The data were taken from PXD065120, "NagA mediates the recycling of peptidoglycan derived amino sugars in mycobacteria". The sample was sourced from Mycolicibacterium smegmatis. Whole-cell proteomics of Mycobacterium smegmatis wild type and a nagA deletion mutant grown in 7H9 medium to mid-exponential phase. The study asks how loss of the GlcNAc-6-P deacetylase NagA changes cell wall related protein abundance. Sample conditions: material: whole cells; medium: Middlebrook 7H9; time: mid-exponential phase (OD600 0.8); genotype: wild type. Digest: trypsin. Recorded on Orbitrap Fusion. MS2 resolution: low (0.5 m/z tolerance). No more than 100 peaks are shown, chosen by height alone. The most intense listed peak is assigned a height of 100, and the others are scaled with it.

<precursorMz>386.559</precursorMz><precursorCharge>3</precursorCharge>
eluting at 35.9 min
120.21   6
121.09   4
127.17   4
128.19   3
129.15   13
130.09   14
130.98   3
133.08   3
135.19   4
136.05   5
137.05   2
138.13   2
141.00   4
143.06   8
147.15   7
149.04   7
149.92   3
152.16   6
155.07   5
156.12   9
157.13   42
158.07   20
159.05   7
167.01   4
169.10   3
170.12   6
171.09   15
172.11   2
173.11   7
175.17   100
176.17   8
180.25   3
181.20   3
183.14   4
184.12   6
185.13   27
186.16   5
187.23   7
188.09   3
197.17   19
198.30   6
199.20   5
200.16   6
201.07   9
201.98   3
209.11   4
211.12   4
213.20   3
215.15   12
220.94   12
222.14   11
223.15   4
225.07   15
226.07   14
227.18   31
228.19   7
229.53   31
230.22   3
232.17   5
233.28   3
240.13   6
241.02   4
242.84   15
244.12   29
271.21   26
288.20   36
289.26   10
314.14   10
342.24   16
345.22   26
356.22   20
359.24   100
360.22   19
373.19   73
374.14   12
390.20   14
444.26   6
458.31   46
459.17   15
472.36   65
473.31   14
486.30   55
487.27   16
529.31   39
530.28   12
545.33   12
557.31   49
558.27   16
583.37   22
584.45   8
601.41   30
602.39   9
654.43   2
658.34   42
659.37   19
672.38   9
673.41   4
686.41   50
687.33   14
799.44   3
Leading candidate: SREIAELAIR - 99%
Modified residues: none
Chemical formula: C49H88N16O16
Calculated monoisotopic mass: 1156.6564 Da
Intensity explained: 55%
Cleavages seen: 8 of 9
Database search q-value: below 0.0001
From protein: Adenosine deaminase (add, A0QT14)
Neutral mass: 1156.655 Da
Order not fixed by the main ion series: S1-R2
Peak labels: 157.13 (y1-H2O); 175.17 (y1); 227.18 (b2-NH3); 244.12 (b2); 271.21 (y2-NH3); 288.20 (y2); 342.24 (y3-NH3); 345.22 (a3); 356.22 (b3-NH3); 359.24 (y3); 360.22 (y3 isotope); 373.19 (b3); 374.14 (b3 isotope); 472.36 (y4); 473.31 (y4 isotope); 486.30 (b4); 487.27 (b4 isotope); 557.31 (b5); 558.27 (b5 isotope); 601.41 (y5); 602.39 (y5 isotope); 672.38 (y6); 673.41 (y6 isotope); 686.41 (b6); 687.33 (b6 isotope); 799.44 (b7)